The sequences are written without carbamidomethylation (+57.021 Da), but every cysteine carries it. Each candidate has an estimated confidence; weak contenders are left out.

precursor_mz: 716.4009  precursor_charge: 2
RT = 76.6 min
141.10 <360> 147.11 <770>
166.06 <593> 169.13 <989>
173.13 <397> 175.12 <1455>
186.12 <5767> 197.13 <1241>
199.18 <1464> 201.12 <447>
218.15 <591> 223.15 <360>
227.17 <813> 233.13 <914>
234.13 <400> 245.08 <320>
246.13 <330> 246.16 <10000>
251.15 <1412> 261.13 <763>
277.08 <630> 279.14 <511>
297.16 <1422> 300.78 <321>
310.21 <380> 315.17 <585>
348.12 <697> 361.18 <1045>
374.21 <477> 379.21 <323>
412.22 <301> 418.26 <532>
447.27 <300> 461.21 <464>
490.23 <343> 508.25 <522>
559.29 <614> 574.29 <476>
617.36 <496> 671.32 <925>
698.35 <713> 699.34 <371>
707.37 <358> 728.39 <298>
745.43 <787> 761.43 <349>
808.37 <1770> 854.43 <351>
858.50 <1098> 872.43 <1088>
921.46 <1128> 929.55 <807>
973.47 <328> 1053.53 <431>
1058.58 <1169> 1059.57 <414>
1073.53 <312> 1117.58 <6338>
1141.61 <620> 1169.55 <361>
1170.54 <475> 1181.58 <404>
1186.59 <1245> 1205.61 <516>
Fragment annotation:
- y1+ +K, 147.11
- y2+ +A, 218.15
- y4+ +TV, 418.26
- y6+ +QA, 617.36
- y7+ +Q, 745.43
- y8+ +I, 858.50
- y9+ +A, 929.55
- y10+ +E, 1058.58
- y11+ +M(ox), 1205.61
- b2+ +II, 227.17
- b3+ +M(ox), 374.21
- b5+ +EA, 574.29
- y2-NH3+, 201.12
- y7-NH3+, 728.39
- y11-CH4SO+, 1141.61
- b3-CH4SO+, 310.21
- a2+, 199.18
Rank 1: IIM(ox)EAIQQATVAK
Assignment confidence: 0.99
Mods: oxidation on M3
Theoretical neutral mass: 1430.7803 Da
Mass error: +4.8 ppm
Bonds covered: 9 of 12
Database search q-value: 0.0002
From protein: Polyribonucleotide nucleotidyltransferase 1, mitochondrial (Pnpt1, G3V6G7)
Position in protein: 570-582
Species: Rattus norvegicus
Residues whose order the peaks leave open: Q8-A9, T10-V11

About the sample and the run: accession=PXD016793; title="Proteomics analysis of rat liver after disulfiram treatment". Source organism: Rattus norvegicus. Conditions of this sample: strain: Sprague-Dawley; material: liver; treatment: none (standard diet alone); dose: 0 mg/kg body weight; medium: standard diet; time: 12 weeks. The peptides come from proteins digested with trypsin. The instrument in this experiment was Q Exactive; ions were fragmented by HCD.